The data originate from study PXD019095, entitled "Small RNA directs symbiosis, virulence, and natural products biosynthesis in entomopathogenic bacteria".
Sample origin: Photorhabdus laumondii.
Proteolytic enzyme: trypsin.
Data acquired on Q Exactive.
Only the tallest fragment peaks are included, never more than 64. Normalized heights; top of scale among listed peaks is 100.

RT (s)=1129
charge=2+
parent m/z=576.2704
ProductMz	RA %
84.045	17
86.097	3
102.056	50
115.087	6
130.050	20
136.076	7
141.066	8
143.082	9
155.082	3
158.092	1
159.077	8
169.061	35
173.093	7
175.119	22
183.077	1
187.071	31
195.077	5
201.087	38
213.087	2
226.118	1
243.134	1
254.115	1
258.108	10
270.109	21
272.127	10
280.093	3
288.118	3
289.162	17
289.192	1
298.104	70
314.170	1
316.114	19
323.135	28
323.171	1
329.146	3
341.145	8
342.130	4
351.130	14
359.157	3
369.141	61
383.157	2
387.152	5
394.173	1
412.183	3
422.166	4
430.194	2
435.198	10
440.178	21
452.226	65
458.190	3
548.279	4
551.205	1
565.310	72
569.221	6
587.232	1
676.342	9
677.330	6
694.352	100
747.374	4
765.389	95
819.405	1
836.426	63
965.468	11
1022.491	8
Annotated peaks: y5 (694.35) | y6 (765.39) | y4 (565.31) | b3-H2O (298.10) | y3 (452.23) | y7 (836.43) | b4-H2O (369.14) | a1 (102.06) | int EA (201.09) | b2-H2O (169.06) | b2 (187.07) | y1 (175.12) | b5-H2O (440.18) | b3 (316.11) | Imm-E-H2O (84.05) | y2 (289.16) | y8 (965.47) | int EAA (272.13) | y3-NH3 (435.20) | int GEA (258.11) | y5-H2O (676.34) | int AA (143.08) | a2 (159.08) | y9 (1022.49) | Imm-Y (136.08) | int EA-CO (173.09) | y5-NH3 (677.33) | b6-H2O (569.22) | int AA-CO (115.09) | b4 (387.15) | y6-H2O (747.37) | y4-NH3 (548.28) | b5 (458.19) | Imm-L/I (86.10) | int GEAA (329.15) | a3 (288.12) | a4 (359.16) | a5 (430.19) | int EI (243.13) | b6 (587.23) | y7-NH3 (819.41) | int EAA-H2O (254.12) | int AEI (314.17) | y1-NH3 (158.09) | int EA-H2O (183.08)
Putative peptide: EGEAAEIYNR 0.99
Modified residues: none | Formula: C48H74N14O19 | Protein: Transporter substrate-binding domain-containing protein (GPY51_18500, A0A6L9JT05) | Protein positions: 243-252